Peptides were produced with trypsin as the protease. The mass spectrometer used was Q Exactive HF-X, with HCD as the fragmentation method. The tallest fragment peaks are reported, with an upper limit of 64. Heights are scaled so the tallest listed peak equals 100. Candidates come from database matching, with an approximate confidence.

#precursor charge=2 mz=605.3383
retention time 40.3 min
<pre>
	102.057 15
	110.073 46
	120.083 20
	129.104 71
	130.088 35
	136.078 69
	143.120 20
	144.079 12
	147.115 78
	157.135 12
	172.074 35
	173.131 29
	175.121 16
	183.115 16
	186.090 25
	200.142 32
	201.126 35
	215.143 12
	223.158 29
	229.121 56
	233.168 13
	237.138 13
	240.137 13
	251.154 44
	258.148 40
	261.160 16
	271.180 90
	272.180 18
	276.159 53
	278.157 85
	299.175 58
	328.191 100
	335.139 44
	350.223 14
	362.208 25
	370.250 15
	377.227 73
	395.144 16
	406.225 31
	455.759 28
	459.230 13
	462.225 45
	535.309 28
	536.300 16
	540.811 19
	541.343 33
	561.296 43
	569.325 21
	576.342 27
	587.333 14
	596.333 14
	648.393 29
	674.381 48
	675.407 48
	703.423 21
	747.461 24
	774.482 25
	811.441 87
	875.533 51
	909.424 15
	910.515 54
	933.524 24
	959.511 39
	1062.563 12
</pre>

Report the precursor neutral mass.
The calculation (m/z − 1.00728) × 2 returns 1208.662 Da.

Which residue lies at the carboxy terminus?
Residue: lysine (K).

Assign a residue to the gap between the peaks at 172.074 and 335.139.
The distance between the peaks is 163.065, which fits the residue mass of tyrosine (Y), 163.063.

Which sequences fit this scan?
  NGYTVVTITNK (99%)

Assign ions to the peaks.
y1 (147.12); y2 (261.16); y3 (362.21); y5 (576.34); y6 (675.41); y7 (774.48); y8 (875.53); b2 (172.07); b3 (335.14); y1-H2O (129.10); y1-NH3 (130.09); a2 (144.08); p-H2O++ (596.33); immonium Y (136.08)